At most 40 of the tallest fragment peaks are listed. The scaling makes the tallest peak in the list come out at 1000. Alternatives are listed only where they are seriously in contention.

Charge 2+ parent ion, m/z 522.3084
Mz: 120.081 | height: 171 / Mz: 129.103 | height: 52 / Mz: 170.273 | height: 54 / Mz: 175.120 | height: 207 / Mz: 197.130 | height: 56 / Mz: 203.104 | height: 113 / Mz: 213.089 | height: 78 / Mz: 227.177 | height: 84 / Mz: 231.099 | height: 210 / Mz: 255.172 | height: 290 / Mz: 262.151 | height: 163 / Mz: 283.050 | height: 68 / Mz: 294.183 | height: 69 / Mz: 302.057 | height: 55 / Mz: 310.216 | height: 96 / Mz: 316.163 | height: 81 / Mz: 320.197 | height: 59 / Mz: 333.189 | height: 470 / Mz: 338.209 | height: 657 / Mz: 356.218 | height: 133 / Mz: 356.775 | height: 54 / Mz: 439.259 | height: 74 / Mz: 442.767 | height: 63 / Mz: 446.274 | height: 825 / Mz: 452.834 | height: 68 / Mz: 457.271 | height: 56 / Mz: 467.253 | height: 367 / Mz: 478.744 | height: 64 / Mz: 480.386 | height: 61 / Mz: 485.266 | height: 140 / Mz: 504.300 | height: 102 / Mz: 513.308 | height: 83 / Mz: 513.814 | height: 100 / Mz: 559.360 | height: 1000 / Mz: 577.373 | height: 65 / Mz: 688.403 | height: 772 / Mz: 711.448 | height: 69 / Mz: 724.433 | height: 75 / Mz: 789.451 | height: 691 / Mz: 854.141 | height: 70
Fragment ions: 175.120 is y1 | 262.151 is y2 | 333.189 is y3 | 446.274 is y4 | 559.360 is y5 | 688.403 is y6 | 789.451 is y7 | 255.172 is b2 | 356.218 is b3 | 485.266 is b4 | 316.163 is y3-NH3 | 442.767 is y8-H2O^2 | 338.209 is b3-H2O | 467.253 is b4-H2O | 227.177 is a2 | 457.271 is a4 | 513.308 is precursor-H2O^2 | 203.104 is internal TE-CO | 213.089 is internal TE-H2O | 231.099 is internal TE | 513.814 is precursor-H2O^2 isotope
Peptide call: [Formyl]-ILTEIIASR
P(correct): 90%
Mods: formylation on the N-terminus
Molecular formula: C46H82N12O15
Mass error: -0.0 ppm
Share of listed intensity explained: 83%
Backbone bonds with an ion: 7 of 8
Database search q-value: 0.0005
Precursor neutral mass: 1042.602 Da
Residues the ladder does not order: I1-L2

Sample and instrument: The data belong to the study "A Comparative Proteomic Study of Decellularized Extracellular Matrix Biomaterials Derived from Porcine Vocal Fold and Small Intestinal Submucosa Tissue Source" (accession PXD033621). Sample: Sus scrofa. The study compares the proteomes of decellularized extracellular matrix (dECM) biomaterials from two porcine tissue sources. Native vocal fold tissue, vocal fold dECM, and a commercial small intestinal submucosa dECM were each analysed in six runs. Sample details: material: vocal fold; treatment: decellularized. Digestion protease: trypsin. Measured on Orbitrap Fusion.